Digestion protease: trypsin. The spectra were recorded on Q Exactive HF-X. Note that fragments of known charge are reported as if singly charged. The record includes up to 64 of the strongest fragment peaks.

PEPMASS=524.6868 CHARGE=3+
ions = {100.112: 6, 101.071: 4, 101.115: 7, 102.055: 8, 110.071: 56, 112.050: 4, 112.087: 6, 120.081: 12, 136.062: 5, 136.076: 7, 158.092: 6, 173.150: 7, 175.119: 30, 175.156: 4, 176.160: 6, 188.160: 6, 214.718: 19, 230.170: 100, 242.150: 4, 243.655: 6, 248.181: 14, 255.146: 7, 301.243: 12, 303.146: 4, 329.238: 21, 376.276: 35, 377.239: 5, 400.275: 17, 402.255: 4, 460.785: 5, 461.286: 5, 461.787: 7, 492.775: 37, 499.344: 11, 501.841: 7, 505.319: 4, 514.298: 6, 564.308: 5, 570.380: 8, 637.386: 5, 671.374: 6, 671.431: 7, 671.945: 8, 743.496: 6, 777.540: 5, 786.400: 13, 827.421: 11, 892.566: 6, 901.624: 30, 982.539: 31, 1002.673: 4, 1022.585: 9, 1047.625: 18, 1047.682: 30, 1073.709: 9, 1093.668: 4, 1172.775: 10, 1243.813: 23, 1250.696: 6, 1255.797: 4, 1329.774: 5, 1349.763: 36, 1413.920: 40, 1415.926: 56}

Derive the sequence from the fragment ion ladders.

Taking the precursor at m/z 524.6868 with its charge of 3+, we get a neutral mass of 1571.039 Da.

Beginning at water plus a proton (19.018), read the y ions from the C-terminus:
y1 376.276: +357.258 = K(+229.16)
y(n) 901.624: +525.348 = an unassigned stretch
y(n) 1002.673: +101.049 = T
y(n) 1073.709: +71.036 = A
y(n) 1172.775: +99.066 = V
y(n) 1243.813: +71.038 = A
The whole peptide (MH+) lies 328.23 above the last y ion, matching V with the terminal +229.16

b ions in order from the N-terminus, measured from a proton (1.007):
b1 329.238: +328.231 = V with the terminal +229.16
b2 400.275: +71.037 = A
b3 499.344: +99.069 = V
b4 570.380: +71.036 = A
b5 671.431: +101.051 = T

These steps get as far as [TMT6plex]-VAVAT[525.348 Da]K[TMT6plex], leaving the gaps open.

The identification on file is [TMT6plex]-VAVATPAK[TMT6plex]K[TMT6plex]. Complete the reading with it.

525.348 Da is PAK[TMT6plex], whose residues add up to 525.348.
Calculated mass 1571.038 Da; observed 1571.039 Da.

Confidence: secure, 99%
Marked peaks: 230.170 is cleaved tag; 242.150 is internal AVA; 301.243 is a1; 329.238 is b1; 376.276 is y1; 400.275 is b2; 499.344 is b3; 501.841 is y5^2; 570.380 is b4; 671.431 is b5; 901.624 is y4; 1002.673 is y5; 1073.709 is y6; 1172.775 is y7; 1243.813 is y8